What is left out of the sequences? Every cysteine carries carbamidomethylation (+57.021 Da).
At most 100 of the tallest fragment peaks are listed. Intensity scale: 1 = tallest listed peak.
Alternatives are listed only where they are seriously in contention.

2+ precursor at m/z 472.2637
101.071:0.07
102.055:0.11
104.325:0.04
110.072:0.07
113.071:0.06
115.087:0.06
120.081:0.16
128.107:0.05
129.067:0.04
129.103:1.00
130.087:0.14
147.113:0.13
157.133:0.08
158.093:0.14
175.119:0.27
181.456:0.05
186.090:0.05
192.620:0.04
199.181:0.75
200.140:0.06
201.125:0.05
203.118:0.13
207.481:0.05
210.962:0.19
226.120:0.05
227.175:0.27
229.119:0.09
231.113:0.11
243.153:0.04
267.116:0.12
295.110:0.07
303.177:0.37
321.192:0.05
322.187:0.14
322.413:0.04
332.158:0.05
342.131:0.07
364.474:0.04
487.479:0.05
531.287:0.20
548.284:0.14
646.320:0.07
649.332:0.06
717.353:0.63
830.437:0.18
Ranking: {"ILADLDAGR": "99%"}
Mods: none; Chemical formula: C40H70N12O14; Matched intensity: 47%; Bonds covered: 6 of 8; Observed mass: 942.513 Da; Order taken from the database: L5-D6, A7-G8
Ion assignments: y1 (175.119), y3 (303.177), y5 (531.287), y6 (646.320), y7 (717.353), y8 (830.437), b2 (227.175), y1-NH3 (158.093), a2 (199.181), int AG-CO (101.071), int AG (129.067), int DL-CO (201.125), int DL (229.119)

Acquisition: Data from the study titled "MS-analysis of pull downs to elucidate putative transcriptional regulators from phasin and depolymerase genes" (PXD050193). The sample comes from Cupriavidus necator H16. Sample details: strain: Re2058/pCB113 (derived from H16); material: promoter pull-down eluate from crude protein extract; medium: mineral salts medium with canola oil and urea; treatment: promoter DNA pull-down. Enzyme used for proteolysis: trypsin. Mass spectrometer: Q Exactive HF. Note that fragments of known charge are reported as if singly charged.